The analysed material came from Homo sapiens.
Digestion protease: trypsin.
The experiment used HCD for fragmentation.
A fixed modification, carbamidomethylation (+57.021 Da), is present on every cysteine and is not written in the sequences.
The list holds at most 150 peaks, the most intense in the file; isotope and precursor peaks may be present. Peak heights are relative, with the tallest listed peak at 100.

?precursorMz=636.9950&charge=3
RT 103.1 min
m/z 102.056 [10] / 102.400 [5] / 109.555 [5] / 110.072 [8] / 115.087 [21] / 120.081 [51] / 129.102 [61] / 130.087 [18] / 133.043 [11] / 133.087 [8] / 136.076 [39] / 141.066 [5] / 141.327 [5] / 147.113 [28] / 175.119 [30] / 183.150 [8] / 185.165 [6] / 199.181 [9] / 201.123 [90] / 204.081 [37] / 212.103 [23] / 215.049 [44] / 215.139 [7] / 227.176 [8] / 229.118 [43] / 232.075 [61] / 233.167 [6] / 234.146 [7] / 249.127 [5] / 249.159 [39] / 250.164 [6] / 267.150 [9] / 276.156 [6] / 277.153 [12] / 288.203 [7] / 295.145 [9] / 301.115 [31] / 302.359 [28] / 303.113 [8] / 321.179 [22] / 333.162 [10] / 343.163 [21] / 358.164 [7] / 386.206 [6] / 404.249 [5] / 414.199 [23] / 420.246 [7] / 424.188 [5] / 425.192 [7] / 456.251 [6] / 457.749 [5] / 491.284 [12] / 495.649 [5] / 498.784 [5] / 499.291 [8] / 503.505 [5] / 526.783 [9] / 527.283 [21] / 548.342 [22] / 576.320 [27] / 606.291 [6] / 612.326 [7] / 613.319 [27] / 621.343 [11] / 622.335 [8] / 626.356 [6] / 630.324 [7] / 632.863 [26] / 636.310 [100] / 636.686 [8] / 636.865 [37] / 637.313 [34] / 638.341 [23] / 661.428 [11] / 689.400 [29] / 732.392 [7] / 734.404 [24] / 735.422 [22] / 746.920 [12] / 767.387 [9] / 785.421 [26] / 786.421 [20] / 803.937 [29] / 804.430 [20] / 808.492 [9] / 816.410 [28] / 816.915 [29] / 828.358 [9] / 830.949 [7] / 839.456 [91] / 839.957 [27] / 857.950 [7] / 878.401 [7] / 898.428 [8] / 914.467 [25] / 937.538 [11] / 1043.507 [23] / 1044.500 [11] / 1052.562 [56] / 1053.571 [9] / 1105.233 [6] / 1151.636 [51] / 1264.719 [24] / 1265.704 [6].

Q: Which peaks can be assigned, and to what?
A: 147.11 y1 +K, 234.15 y2 +S, 321.18 y3 +S, 420.25 y4 +V, 548.34 y5 +K, 661.43 y6 +L, 808.49 y7 +F, 937.54 y8 +E, 1052.56 y9 +D, 526.78 y9^2+, 1151.64 y10 +V, 576.32 y10^2+, 1264.72 y11 +L, 632.86 y11^2+, 689.40 y12^2+ +L, 746.92 y13^2+ +D, 803.94 y14^2+ +N, 839.46 y15^2+ +A, 613.32 y16^3+ +C, 232.08 b2 +AC, 303.11 b3 +A, 129.10 y1-H2O, 130.09 y1-NH3, 830.95 y15-NH3^2+, 204.08 a2, 301.12 int. AND, 343.16 int. NDL, 414.20 int. ANDL, 102.06 imm. E, 120.08 imm. F, 133.04 imm. C(cam), 839.96 y15^2+ 13C, 1053.57 y9 13C

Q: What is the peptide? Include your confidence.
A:
  ACANDLLVDEFLKVSSK: secure, 99%